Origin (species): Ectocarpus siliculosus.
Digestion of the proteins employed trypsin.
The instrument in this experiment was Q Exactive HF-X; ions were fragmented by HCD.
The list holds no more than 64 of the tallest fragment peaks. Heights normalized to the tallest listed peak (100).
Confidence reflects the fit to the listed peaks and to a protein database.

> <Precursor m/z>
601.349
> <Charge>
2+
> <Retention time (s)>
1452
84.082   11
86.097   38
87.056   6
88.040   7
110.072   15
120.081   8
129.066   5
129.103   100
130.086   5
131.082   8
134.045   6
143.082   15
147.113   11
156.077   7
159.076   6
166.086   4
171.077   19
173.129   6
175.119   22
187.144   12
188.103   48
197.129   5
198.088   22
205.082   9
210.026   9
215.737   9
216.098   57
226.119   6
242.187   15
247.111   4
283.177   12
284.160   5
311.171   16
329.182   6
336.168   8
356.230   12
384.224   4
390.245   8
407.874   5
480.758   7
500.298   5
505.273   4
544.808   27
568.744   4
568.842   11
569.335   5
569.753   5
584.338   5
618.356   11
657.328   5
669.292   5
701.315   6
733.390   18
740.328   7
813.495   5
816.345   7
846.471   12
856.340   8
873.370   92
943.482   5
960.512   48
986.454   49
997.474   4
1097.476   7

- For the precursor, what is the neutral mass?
  1200.683 Da, where the mass equals 2 times (m/z − 1.00728).

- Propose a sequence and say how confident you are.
  IKNIDLDSKR
Chance of being right: 0.99

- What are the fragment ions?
  84.082,immonium K-NH3
86.097,immonium L/I
87.056,immonium N
88.040,immonium D
175.119,y1+
242.187,b2+
284.160,b5-NH3++
356.230,b3+
390.245,y3+
480.758,y8++
505.273,y4+
544.808,y9++
584.338,b5+
618.356,y5+
733.390,y6+
846.471,y7+
943.482,y8-NH3+
960.512,y8+